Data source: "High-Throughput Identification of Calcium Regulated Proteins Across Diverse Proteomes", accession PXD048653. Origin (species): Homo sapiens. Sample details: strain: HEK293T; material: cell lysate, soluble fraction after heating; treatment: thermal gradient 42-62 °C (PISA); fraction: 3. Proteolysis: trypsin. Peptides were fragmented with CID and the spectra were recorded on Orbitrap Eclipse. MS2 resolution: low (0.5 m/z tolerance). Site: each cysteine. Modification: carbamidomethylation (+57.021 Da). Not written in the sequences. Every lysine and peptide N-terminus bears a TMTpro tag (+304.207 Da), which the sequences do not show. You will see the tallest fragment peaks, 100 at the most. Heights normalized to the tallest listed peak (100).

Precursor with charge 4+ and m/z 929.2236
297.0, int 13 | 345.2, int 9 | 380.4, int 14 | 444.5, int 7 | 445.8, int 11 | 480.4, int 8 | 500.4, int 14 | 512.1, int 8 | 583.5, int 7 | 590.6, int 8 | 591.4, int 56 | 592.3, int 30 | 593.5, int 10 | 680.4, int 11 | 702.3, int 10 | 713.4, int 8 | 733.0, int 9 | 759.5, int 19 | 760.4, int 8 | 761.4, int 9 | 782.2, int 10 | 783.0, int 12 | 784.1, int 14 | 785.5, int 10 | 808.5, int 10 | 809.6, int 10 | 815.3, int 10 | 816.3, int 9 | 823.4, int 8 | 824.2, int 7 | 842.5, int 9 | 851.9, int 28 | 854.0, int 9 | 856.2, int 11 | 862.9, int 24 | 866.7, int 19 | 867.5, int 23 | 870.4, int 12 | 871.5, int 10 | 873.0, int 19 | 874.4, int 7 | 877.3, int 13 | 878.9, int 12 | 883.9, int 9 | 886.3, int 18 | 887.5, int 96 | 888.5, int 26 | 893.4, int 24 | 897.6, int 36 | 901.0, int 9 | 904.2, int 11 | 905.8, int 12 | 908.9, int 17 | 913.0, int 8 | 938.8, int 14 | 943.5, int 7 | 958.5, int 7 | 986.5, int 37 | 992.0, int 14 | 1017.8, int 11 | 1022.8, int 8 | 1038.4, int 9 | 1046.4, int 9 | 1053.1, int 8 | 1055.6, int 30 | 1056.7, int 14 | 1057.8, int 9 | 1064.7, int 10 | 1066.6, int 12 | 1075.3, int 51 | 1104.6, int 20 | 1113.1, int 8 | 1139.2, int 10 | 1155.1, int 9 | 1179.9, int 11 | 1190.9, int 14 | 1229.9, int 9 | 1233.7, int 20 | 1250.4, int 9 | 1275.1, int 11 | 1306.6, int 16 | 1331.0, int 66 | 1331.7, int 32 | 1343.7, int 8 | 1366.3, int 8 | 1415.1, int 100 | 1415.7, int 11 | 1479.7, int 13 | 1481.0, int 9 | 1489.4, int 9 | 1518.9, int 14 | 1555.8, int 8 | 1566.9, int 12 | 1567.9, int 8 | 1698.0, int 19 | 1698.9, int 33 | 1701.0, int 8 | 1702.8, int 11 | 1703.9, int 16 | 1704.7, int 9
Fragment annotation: b6^2 at 444.5 | b3 at 591.4 | b5 at 759.5 | b5+i at 760.4 | b6 at 887.5 | b6+i at 888.5 | y29^3 at 943.5 | b8 at 1055.6 | b8+i at 1056.7 | y12 at 1104.6 | y13 at 1233.7 | b13 at 1566.9 | b13+i at 1567.9 | y18 at 1701.0
Top candidate: TGQPAQPAPSAQQPPRPPASPDEPSVAASSVGSSR
Confidence in the match: probable
Modifications: only the fixed ones; Precursor mass error: -2.1 ppm; Explained intensity: 21%; Bond coverage: 8 of 34; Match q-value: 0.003; Protein match: Microtubule cross-linking factor 2 (MTCL2, O94964); Taxon: Homo sapiens; Observed mass: 3712.865 Da